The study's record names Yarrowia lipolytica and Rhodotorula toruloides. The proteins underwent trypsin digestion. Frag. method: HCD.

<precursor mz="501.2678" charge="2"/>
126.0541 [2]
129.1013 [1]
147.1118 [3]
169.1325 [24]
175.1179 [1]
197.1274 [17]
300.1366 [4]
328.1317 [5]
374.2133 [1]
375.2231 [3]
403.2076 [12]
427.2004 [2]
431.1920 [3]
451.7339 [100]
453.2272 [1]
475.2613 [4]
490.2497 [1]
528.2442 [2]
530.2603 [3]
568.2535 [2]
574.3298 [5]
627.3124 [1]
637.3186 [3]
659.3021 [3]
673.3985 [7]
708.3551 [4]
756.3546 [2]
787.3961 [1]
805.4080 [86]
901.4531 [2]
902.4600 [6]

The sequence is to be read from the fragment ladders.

With m/z 501.2678 and charge 2+, the precursor has a neutral mass of 1000.521 Da.

y series, read from the C-terminus, beginning at water plus a proton (19.018):
y1 147.1118: +128.0940 = K
y3 375.2231: +228.1113 = maybe D + L/I, or E + V, or M + P; order not shown
y4 490.2497: +115.0266 = D
y5 637.3186: +147.0689 = F
y6 708.3551: +71.0365 = A
y7 805.4080: +97.0529 = P
y8 902.4600: +97.0520 = P
From the last y ion to the whole peptide (MH+): 99.07 = V

Reading from the N-terminal end, the b series starts at a proton (1.007):
b2 197.1274: +196.1201 = maybe P + V; order not shown
b? 627.3124: +430.1850 = an unassigned stretch
Subtract the last b ion from the whole peptide (MH+, less water): 356.21 = an unassigned stretch

Putting the steps together: VPPAFD{228.1113}K. This is not a full sequence.

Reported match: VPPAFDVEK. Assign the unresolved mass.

VE accounts for the 228.1113 gap (calc. 228.111).
Calculated mass 1000.523 Da; observed 1000.521 Da.

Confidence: very strong, 99%
Matched peaks: 129.1013 [y1-H2O+], 147.1118 [y1+], 169.1325 [a2+], 197.1274 [b2+], 375.2231 [y3+], 403.2076 [y7++], 431.1920 [internal PAFD], 451.7339 [y8++], 490.2497 [y4+], 528.2442 [internal PPAFD], 530.2603 [internal PAFDV], 627.3124 [b6+], 637.3186 [y5+], 659.3021 [internal PAFDVE], 708.3551 [y6+], 787.3961 [y7-H2O+], 805.4080 [y7+], 902.4600 [y8+]
Probable co-eluting peptide: VC(+125.05)VVTGAAR [z=2] - 175.1179 [y1+], 328.1317 [b2+], 374.2133 [y4+], 427.2004 [b3+], 475.2613 [y5+], 574.3298 [y6+], 673.3985 [y7+], 901.4531 [y8+]